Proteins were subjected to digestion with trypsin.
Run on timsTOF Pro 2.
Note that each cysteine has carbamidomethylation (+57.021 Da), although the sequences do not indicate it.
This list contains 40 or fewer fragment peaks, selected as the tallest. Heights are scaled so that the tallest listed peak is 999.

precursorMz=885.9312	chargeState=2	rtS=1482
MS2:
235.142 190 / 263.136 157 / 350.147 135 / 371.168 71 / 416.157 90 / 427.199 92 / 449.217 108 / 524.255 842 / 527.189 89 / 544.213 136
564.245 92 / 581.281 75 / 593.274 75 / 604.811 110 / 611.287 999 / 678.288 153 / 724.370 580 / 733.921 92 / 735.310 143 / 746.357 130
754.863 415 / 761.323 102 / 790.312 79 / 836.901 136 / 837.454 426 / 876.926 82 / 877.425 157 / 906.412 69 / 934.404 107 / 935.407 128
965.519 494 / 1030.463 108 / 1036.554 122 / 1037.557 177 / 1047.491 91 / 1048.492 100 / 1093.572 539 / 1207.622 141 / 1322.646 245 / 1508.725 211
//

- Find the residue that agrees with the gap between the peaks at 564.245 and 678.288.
  The spacing comes out at 114.043. That corresponds to asparagine (N), residue mass 114.043.

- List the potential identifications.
  VYWDNGAQIISPHDR, near certain, 99%

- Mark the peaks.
  235.142 → a2
263.136 → b2
350.147 → internal YW
371.168 → internal NGAQ
416.157 → internal WDN
427.199 → y3
449.217 → b3
524.255 → y4
564.245 → b4
593.274 → y5-H2O
611.287 → y5
678.288 → b5
724.370 → y6
735.310 → b6
746.357 → y13-NH3^2
754.863 → y13^2
837.454 → y7
876.926 → parent-H2O^2
877.425 → parent-NH3^2
906.412 → a8
934.404 → b8
965.519 → y8
1030.463 → b9-NH3
1036.554 → y9
1047.491 → b9
1048.492 → b9+i
1093.572 → y10
1207.622 → y11
1322.646 → y12
1508.725 → y13